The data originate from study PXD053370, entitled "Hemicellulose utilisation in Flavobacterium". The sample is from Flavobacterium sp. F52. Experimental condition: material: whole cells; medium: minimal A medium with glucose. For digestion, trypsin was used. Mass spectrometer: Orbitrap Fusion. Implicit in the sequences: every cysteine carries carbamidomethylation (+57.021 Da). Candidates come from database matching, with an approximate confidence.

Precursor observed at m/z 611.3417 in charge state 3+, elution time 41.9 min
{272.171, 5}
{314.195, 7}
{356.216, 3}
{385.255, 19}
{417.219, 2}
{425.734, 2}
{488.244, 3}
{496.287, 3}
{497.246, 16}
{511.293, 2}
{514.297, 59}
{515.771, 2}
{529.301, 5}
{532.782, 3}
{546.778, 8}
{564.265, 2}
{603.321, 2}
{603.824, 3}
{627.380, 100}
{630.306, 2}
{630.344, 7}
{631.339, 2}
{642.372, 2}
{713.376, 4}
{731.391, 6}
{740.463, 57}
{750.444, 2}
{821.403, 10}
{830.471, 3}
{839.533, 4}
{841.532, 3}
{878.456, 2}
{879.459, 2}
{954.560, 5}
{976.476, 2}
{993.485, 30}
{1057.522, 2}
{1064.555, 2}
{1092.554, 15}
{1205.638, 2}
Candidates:
- TADKLTTFDVLIEIPR 0.99
Molecular formula: C83H138N20O26 | Monoisotopic mass: 1831.0091 Da | Precursor mass error: -3.2 ppm | Source protein: Inorganic pyrophosphatase (ppa, A0A444W3E8)
Explained peaks:
y2+: 272.171
y3+: 385.255
y4+: 514.297
y5+: 627.380
y5++: 314.195
y6+: 740.463
y7+: 839.533
y8+: 954.560
y14++: 830.471
b5+: 529.301
b6+: 630.344
b7+: 731.391
b8+: 878.456
b9+: 993.485
b9++: 497.246
b10+: 1092.554
b10++: 546.778
b11+: 1205.638
b11++: 603.321
y4-H2O+: 496.287
b7-H2O+: 713.376
b9-H2O++: 488.244
a10+: 1064.555
int LIE: 356.216
b8+ isotope: 879.459